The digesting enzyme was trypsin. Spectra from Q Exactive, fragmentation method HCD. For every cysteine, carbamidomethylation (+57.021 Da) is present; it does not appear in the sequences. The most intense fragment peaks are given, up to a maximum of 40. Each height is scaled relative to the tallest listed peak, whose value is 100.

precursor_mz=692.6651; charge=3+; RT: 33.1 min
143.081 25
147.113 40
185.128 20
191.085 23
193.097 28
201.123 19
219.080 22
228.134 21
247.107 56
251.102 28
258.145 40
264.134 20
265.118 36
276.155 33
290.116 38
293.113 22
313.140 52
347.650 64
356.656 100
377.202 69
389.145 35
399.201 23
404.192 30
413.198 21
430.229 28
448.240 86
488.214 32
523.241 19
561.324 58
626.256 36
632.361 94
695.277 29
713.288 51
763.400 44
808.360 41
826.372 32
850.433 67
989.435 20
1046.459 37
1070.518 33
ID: QYDVHSLYGYSMAIATEK
Reliability: confident, 99%
Competing matches: none in contention
Mods: none
Calculated mass: 2074.9670 Da
Intensity explained: 76%
Cleavages seen: 9 of 17
Measured neutral mass: 2074.973 Da
Residues the ladder does not order: Q1-Y8, G9-Y10
Fragment matches: 147.113 y1 +K, 276.155 y2 +E, 377.202 y3 +T, 448.240 y4 +A, 561.324 y5 +I, 632.361 y6 +A, 763.400 y7 +M, 850.433 y8 +S, 1070.518 y10 +GY, 258.145 y2-H2O, 430.229 y4-H2O, 389.145 b3-H2O, 488.214 b4-H2O, 626.256 b5-NH3, 313.140 b5-H2O++, 713.288 b6-NH3, 356.656 b6-H2O++, 826.372 b7-NH3, 413.198 b7-H2O++, 989.435 b8-NH3, 1046.459 b9-NH3, 523.241 b9-H2O++, 264.134 a2, 185.128 int AI, 191.085 int SM-CO, 201.123 int SL, 219.080 int SM, 251.102 int YS, 290.116 int SMA